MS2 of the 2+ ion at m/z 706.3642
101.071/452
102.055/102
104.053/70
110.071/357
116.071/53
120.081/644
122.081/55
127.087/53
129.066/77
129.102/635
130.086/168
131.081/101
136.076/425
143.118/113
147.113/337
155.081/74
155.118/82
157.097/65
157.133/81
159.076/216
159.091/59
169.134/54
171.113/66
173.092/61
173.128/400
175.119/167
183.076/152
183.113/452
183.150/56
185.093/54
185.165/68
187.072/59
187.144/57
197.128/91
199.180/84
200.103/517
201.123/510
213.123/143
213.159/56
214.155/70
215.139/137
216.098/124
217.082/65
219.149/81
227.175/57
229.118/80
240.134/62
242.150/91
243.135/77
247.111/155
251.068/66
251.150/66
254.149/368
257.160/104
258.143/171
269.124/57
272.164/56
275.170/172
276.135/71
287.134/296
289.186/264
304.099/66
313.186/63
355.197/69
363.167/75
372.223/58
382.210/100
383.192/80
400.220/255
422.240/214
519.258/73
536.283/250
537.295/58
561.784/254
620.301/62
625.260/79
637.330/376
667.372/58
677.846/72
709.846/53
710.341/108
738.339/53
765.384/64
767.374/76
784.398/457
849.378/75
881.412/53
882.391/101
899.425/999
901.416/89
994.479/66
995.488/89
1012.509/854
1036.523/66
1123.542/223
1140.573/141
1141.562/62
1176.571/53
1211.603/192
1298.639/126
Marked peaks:
y(1) +K: 147.113
y(2) +Q: 275.170
y(3) +F: 422.240
y(4) +N: 536.283
y(5) +T: 637.330
y(6) +F: 784.398
y(7) +D: 899.425
y(8) +L: 1012.509
y(9) +Q: 1140.573
y(10) +A: 1211.603
y(11) +S: 1298.639
b(2) +LS: 201.123
b(3) +A: 272.164
b(4) +Q: 400.220
y(1)-H2O: 129.102
y(1)-NH3: 130.086
y(2)-H2O: 257.160
y(2)-NH3: 258.143
y(4)-NH3: 519.258
y(5)-NH3: 620.301
y(6)-NH3: 767.374
y(7)-H2O: 881.412
y(7)-NH3: 882.391
y(8)-NH3: 995.488
y(9)-NH3: 1123.542
y(9)-H2O 2+: 561.784
b(2)-H2O: 183.113
b(3)-H2O: 254.149
b(4)-H2O: 382.210
b(4)-NH3: 383.192
a(2): 173.128
a(4): 372.223
int. SA-CO: 131.081
int. SA: 159.076
int. AQ: 200.103
int. QL-CO: 214.155
int. TN: 216.098
int. LD: 229.118
int. QL: 242.150
int. SAQ-H2O: 269.124
int. FQ: 276.135
int. SAQ: 287.134
int. AQL: 313.186
int. FTN: 363.167
immonium Q: 101.071
immonium F: 120.081
Candidates, best first:
  LSAQLDFTNFQK	99%
Chemical formula: C64H98N16O20; Error: -0.3 ppm; Explained intensity: 69%; Bond coverage: 11 of 11; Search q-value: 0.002; Measured neutral mass: 1410.714 Da

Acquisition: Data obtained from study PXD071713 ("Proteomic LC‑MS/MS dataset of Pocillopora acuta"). Taxonomy: Pocillopora acuta. Pools of 10 larvae extracted with TFA and neutralised with Tris, reduced (TCEP), alkylated (chloroacetamide), trypsin-digested and C18-desalted. NanoLC on CSH C18 with a 45 min gradient, Q Exactive HF, positive ESI, Top20 DDA. The sample: material: whole larvae (pool of 10); time: stage 4 settler. The peptides result from digestion with trypsin. The mass spectrometer used was Q Exactive HF, with HCD as the fragmentation method.